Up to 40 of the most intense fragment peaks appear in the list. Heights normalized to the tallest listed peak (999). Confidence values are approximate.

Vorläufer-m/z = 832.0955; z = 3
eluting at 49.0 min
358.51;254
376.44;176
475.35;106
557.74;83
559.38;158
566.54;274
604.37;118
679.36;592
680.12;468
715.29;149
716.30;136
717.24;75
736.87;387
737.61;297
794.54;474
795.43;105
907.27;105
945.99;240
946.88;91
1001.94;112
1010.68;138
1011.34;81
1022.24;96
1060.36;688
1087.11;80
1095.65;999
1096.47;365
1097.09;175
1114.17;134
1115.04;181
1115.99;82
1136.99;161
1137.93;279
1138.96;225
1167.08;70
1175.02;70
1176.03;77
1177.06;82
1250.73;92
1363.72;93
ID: [iTRAQ8plex]-AVETSDDDLIPFGDRPTVSR (99%)
Modified residues: an iTRAQ 8-plex tag on the N-terminus
Molecular formula: C100[13C]7H172N29[15N]O38
Calculated mass: 2493.2654 Da
Error: -0.3 ppm
Bonds covered: 10 of 19
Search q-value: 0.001
Measured neutral mass: 2493.265 Da
Peak identities:
m/z 1060.36: y19++
m/z 679.36: y12++
m/z 794.54: y14++
m/z 736.87: y13++
m/z 566.54: y10++
m/z 358.51: y6++
m/z 945.99: y17++
m/z 376.44: b1
m/z 559.38: y5
m/z 715.29: y6
m/z 1010.68: y18++
m/z 604.37: b3
m/z 475.35: b2
m/z 907.27: b6
m/z 1363.72: b10
m/z 1250.73: b9

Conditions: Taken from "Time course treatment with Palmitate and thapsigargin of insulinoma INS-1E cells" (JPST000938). The sample was taken from Rattus rattus. Recorded for this sample: material: INS-1E insulinoma cells; strain: INS-1E. Digestion protease: trypsin. Peptides were fragmented with CID and the spectra were recorded on LTQ Orbitrap Velos. Fragments were measured at unit resolution, so match them within 0.5 m/z.